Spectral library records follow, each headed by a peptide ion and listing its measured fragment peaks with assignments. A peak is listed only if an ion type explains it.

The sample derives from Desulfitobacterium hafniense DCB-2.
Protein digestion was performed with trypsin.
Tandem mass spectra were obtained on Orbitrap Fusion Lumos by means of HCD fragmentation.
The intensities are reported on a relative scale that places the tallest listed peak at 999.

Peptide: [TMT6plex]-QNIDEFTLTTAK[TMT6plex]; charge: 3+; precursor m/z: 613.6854
102.056 = 56 E immonium, 120.082 = 510 F immonium, 187.145 = 107 internal TL-CO, 197.130 = 30 internal TL-H2O, 215.141 = 54 internal TL, 230.172 = 258 whole tag, 231.115 = 119 internal FT-H2O, 245.079 = 105 internal DE,
249.125 = 50 internal FT, 330.237 = 35 a1, 358.232 = 132 b1, 376.279 = 484 y1, 447.317 = 659 y2, 472.276 = 302 b2, 530.355 = 35 y3-H2O, 548.366 = 524 y3,
557.366 = 101 a3, 585.361 = 261 b3, 631.403 = 37 y4-H2O, 649.414 = 577 y4, 700.389 = 764 b4, 744.488 = 55 y5-H2O, 762.499 = 119 y5, 801.437 = 162 a5,
829.432 = 999 b5, 863.548 = 52 y6, 948.506 = 114 a6, 976.502 = 312 b6, 1049.554 = 46 a7, 1059.539 = 316 b7-H2O, 1077.550 = 166 b7
Certainty: 0.99